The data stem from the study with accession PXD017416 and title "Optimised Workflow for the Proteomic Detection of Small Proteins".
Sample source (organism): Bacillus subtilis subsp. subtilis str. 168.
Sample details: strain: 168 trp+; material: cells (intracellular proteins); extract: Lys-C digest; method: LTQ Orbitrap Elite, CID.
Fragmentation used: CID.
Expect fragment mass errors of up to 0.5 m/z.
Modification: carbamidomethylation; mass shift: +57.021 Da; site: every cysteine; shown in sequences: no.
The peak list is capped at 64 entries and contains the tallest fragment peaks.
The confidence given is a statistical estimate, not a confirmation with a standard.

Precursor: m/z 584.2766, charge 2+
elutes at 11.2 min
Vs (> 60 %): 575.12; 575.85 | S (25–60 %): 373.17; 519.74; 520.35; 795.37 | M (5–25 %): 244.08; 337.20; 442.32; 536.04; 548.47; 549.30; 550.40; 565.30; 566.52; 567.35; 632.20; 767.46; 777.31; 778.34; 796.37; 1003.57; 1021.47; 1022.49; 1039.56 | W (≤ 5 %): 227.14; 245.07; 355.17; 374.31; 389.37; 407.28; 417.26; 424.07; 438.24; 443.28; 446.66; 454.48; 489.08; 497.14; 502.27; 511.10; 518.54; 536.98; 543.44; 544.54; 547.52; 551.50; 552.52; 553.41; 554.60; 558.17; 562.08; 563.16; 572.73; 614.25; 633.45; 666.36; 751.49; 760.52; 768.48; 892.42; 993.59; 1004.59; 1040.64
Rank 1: EMRTNYPEK
Match confidence: secure, 99%
Lower-ranked matches: none
Mods: none | Elemental formula: C49H78N14O17S | Calculated mass: 1166.5390 Da | Error: -0.3 ppm | Matched intensity: 51% | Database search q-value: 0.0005 | Source protein: Large ribosomal subunit protein uL13 (rplM, P70974) | Position in protein: 92-100 | Taxon: Bacillus subtilis | Measured neutral mass: 1166.539 Da | Cleavage: one end was not made by the enzyme | Order not fixed by the main ion series: M2-R3, T4-Y6
Peaks accounted for: parent-H2O^2+ 575.12, y8^2+ 519.74, b6 795.37, y3 373.17, b8 1021.47, b6 13C 796.37, b6-H2O 777.31, a6 767.46, b8 13C 1022.49, y3-H2O 355.17, b7 892.42, b5-H2O 614.25, y3 13C 374.31, b3 417.26